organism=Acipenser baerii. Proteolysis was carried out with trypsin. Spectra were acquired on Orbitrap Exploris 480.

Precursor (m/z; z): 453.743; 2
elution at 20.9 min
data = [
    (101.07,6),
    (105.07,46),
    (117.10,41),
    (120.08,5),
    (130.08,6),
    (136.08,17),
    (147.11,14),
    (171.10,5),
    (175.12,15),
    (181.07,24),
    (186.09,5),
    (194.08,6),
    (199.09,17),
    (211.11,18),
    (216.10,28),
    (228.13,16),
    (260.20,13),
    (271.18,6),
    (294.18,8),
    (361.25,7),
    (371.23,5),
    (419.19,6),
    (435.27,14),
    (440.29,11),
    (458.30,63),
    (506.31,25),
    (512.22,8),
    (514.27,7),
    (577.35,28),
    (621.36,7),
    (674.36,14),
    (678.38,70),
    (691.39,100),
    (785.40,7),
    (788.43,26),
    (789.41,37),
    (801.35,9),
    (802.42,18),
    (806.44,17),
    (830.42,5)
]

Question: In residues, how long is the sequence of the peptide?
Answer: A total of 8 residues.

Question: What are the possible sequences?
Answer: SQNAAFIR (prob. 0.99)

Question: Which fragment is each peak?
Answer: 101.07: imm. Q, 120.08: imm. F, 175.12: y1, 216.10: b2, 271.18: y2-NH3, 435.27: y3, 506.31: y4, 577.35: y5, 674.36: y6-NH3, 691.39: y6, 802.42: y7-NH3
Apparently also in the isolation window: VQGYPTIK (2+), giving 147.11: y1, 228.13: b2, 260.20: y2, 361.25: y3, 458.30: y4, 621.36: y5, 678.38: y6, 806.44: y7